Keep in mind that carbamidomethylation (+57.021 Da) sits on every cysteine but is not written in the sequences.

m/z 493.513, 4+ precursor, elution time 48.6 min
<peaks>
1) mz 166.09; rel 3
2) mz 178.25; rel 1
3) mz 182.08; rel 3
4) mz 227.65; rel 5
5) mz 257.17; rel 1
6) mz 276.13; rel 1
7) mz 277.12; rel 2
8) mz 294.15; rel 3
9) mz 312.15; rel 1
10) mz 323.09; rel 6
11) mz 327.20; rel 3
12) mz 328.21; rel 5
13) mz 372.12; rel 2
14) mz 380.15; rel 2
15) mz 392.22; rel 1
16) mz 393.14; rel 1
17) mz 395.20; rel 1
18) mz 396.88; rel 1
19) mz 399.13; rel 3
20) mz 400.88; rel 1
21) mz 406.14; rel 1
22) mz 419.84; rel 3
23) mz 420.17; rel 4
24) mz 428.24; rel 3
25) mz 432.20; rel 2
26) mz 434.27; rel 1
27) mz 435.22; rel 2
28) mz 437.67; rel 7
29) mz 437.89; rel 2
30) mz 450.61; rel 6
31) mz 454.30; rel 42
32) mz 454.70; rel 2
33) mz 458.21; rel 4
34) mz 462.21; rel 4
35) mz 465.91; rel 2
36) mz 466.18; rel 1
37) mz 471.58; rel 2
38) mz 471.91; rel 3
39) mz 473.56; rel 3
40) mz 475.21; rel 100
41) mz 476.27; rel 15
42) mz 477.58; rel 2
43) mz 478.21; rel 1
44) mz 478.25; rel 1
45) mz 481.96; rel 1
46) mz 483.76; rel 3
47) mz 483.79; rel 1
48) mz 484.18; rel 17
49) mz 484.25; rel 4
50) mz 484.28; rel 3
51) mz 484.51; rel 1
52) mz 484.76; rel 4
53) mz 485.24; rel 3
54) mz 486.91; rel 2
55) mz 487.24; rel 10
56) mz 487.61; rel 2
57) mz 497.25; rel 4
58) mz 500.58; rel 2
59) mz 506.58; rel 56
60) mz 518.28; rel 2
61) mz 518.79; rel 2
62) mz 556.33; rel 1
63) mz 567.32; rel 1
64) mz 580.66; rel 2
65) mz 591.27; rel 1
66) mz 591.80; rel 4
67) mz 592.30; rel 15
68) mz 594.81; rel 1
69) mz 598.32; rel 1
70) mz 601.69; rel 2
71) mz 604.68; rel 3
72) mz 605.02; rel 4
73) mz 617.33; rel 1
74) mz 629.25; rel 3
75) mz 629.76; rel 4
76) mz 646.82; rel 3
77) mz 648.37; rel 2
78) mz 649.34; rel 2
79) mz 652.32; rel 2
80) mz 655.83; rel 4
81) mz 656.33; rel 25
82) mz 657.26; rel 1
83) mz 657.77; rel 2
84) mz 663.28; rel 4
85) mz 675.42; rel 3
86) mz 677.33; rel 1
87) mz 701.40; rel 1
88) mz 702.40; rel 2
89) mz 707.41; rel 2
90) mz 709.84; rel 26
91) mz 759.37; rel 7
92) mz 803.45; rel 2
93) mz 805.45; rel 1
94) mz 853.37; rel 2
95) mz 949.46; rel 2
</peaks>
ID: AEGKAPRFYPADDVPKPL (80%) or something else (20%)
Ions assigned: 454.30 -> y4, 227.65 -> y4++, 392.22 -> y7++, 594.81 -> b11++, 396.88 -> b11+++, 652.32 -> b12++, 435.22 -> b12+++, 709.84 -> b13++, 473.56 -> b13+++, 759.37 -> b14++, 506.58 -> b14+++, 312.15 -> int(DVP)

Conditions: Taxonomy: Chlamydomonas reinhardtii. Sample details: run type: fraction series; strain: UTEX 90; material: whole-cell native extract; treatment: DSSO crosslinking (0.5 mM, 1 hour); extract: size exclusion chromatography fraction of native extract; fraction: SEC fraction 10. Proteins were cut into peptides with chymotrypsin. Data were collected with CID fragmentation on Orbitrap Fusion Lumos.